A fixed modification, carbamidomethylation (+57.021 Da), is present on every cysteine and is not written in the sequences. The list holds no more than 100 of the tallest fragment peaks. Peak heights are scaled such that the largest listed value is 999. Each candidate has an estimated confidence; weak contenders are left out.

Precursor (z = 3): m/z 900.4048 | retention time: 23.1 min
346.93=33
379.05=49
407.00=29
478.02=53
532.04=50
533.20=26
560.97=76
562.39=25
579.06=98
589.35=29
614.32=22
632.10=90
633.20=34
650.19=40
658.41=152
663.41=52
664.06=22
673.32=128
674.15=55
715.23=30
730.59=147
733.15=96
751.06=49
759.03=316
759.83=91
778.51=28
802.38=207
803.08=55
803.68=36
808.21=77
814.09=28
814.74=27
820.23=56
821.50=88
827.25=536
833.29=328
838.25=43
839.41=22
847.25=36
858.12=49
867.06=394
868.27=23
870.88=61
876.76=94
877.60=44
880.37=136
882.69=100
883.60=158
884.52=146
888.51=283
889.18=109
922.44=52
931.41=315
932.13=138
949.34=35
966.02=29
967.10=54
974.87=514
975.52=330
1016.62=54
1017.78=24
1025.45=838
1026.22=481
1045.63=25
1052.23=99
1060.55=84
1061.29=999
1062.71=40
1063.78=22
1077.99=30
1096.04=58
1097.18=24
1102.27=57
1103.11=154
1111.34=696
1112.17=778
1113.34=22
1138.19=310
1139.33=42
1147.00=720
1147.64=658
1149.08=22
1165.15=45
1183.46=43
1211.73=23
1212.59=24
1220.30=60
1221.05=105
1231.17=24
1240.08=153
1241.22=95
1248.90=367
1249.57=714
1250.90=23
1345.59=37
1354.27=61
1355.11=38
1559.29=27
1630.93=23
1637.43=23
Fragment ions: 579.06 = b6, 650.19 = b7, 663.41 = y6, 673.32 = y13++, 730.59 = y14++, 759.03 = y15++, 778.51 = y7, 802.38 = y16++, 833.29 = y25+++, 838.25 = b9, 839.41 = b9 isotope, 867.06 = y17++, 876.76 = b18++ or y26+++, 931.41 = y18++, 949.34 = b10-H2O, 974.87 = y19++, 1025.45 = y20++, 1052.23 = y21-H2O++, 1061.29 = y21++, 1062.71 = y10, 1063.78 = y10 isotope, 1111.34 = y22++, 1138.19 = y23-H2O++, 1147.00 = y23++, 1183.46 = b12, 1240.08 = y25-H2O++, 1248.90 = y25++ or y12, 1345.59 = y13
Best match: AMGFATATSEESGNPADNAVDGDKSTR - 0.99
Chemical formula: C108H171N33O46S | Calculated monoisotopic mass: 2698.1777 Da | Precursor mass error: +5.5 ppm | Bonds covered: 15 of 26 | Protein: Glycoside hydrolase family 2 sugar binding (Amuc_0290, B2UMS6) | Organism: Akkermansia muciniphila

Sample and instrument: Organism(s): Akkermansia muciniphila ATCC BAA-835. Recorded for this sample: strain: Muc T (ATCC BAA-835); material: cells; genotype: wild type; medium: basal medium with 0.5% purified mucin; time: 15 h. Peptides were produced with trypsin as the protease. Spectra were recorded on LTQ Orbitrap using CID fragmentation. Fragment m/z values are accurate only to about 0.5.